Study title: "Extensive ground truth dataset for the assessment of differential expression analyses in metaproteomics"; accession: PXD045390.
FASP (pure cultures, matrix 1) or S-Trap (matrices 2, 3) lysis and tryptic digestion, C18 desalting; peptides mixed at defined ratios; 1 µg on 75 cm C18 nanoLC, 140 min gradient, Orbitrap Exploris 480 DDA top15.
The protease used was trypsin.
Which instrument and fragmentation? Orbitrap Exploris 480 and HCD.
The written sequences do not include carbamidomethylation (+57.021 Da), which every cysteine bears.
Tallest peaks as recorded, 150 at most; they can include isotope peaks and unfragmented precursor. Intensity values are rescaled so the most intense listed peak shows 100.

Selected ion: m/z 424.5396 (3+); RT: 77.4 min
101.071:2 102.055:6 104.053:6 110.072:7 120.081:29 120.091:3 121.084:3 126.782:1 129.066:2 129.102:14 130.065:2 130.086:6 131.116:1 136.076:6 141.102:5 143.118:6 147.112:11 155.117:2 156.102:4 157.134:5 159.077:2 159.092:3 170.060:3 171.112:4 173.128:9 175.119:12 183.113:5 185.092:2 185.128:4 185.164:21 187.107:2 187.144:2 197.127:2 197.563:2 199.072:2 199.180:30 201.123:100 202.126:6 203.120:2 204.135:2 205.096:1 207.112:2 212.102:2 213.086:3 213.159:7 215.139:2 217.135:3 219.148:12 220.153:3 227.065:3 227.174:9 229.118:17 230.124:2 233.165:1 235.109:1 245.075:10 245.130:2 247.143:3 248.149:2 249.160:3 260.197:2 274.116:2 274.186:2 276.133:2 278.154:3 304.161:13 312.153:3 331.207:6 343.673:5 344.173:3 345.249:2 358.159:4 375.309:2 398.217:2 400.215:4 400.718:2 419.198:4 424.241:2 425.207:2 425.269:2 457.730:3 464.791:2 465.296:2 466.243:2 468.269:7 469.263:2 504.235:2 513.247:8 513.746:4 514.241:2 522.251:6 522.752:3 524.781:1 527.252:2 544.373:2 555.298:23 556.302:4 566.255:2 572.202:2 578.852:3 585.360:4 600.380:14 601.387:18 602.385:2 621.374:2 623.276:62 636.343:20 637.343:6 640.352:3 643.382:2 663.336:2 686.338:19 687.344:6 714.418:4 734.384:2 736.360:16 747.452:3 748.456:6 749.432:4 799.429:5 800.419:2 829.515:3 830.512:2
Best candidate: DIEDIMSHGVR (prob. 0.99)
PTMs: none
Mass error: -0.5 ppm
Bond coverage: 9 of 10
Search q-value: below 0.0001
Residues whose order the peaks leave open: D1-I2
Ion assignments:
102.055 Imm-E
104.053 Imm-M
110.072 Imm-H
175.119 y1
201.123 a2
202.126 a2 iso1
229.118 b2
274.186 y2
278.154 y5(2+)
331.207 y3
343.673 y6(2+)
344.173 y6(2+) iso1
358.159 b3
400.215 y7(2+)
400.718 y7(2+) iso1
457.730 y8(2+)
468.269 y4
513.247 y9-18(2+)
513.746 y9-18(2+) iso1
522.251 y9(2+)
522.752 y9(2+) iso1
555.298 y5
556.302 y5 iso1
686.338 y6
687.344 y6 iso1
799.429 y7